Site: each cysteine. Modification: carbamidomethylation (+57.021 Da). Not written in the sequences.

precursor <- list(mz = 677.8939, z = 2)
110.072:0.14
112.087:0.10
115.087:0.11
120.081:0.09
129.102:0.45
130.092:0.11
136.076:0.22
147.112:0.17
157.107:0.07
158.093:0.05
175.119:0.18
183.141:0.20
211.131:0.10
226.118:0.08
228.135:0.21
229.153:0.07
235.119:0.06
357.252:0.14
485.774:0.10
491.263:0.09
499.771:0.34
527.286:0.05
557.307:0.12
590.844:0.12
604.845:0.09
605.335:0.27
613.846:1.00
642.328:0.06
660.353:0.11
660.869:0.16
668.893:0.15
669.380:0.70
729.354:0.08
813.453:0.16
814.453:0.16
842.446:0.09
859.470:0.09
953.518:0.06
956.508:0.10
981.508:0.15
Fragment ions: y1 +K = 147.112, y3 +PI = 357.252, b6 = 642.328, b7 +S = 729.354, b8 +L = 842.446, b9(2+) +R = 499.771, b11(2+) +PI = 604.845, y1-18 = 129.102, y11-18(2+) = 590.844, b9-17 = 981.508, b9-17(2+) = 491.263, precursor-18(2+) = 668.893, precursor-17(2+) = 669.380, immonium R-17 = 112.087
Putative peptide: RTD[-18.0106]SLSSLRPIK
Conf.: outside chance, 15%
Close rivals: RT[-18.0106]DSLSSLRPIK [outside chance, 10%]; RTDSLS[-18.0106]SLRPIK [outside chance, 5%]; RTDS[-18.0106]LSSLRPIK [outside chance, 5%]

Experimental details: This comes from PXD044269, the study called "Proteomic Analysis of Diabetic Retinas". Biological source: Mus musculus. The study asks how diabetes changes the retinal proteome and O-glycoproteome in mice. Retinas from streptozotocin-induced diabetic and vehicle-treated control mice were taken 12 weeks after injection and analysed by global GeLC-MS/MS proteomics, with a separate O-glycan enriched workflow. Experimental condition: strain: C57BL/6J; material: retina; extract: global proteome (no glycan enrichment). Enzymatic digestion was performed using trypsin. Mass spectrometer: LTQ Orbitrap Velos.